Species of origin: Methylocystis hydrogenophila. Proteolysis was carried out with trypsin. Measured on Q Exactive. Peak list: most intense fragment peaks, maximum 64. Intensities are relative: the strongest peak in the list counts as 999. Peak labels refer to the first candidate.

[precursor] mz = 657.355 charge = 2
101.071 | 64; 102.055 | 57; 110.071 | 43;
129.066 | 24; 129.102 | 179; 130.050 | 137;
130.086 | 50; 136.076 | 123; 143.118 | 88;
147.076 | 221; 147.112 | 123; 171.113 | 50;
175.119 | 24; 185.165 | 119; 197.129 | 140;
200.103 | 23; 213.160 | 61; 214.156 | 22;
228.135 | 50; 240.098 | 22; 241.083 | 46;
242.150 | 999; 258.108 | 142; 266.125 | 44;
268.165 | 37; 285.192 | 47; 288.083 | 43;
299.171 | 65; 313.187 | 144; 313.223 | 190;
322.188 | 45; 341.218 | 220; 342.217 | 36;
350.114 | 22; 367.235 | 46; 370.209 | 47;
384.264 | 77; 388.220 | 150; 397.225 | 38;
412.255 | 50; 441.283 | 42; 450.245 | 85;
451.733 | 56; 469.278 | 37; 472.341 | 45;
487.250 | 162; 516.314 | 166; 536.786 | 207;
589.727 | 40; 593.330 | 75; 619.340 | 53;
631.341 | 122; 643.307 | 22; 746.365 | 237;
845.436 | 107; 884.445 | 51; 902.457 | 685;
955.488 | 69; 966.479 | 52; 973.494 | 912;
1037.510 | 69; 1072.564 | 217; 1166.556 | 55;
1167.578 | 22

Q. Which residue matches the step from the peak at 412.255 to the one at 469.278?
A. They sit 57.023 apart, and that matches glycine (G) (residue mass 57.021).

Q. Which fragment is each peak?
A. 147.112 y1+; 388.220 y4+; 516.314 y5+; 631.341 y6+; 746.365 y7+; 845.436 y8+; 902.457 y9+; 451.733 y9++; 973.494 y10+; 487.250 y10++; 1072.564 y11+; 536.786 y11++; 593.330 y12++; 129.066 b2+; 242.150 b3+; 341.218 b4+; 412.255 b5+; 469.278 b6+; 129.102 y1-H2O+; 130.086 y1-NH3+; 313.187 y3-H2O+; 370.209 y4-H2O+; 884.445 y9-H2O+; 955.488 y10-H2O+; 101.071 a2+; 214.156 a3+; 313.223 a4+; 441.283 a6+; 143.118 int VA-CO; 171.113 int VA; 185.165 int LV-CO; 213.160 int LV; 228.135 int VAG

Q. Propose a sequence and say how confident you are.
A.
1. GALVAGVDDKGPSK | 0.99

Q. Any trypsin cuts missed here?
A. 1 missed: after K10.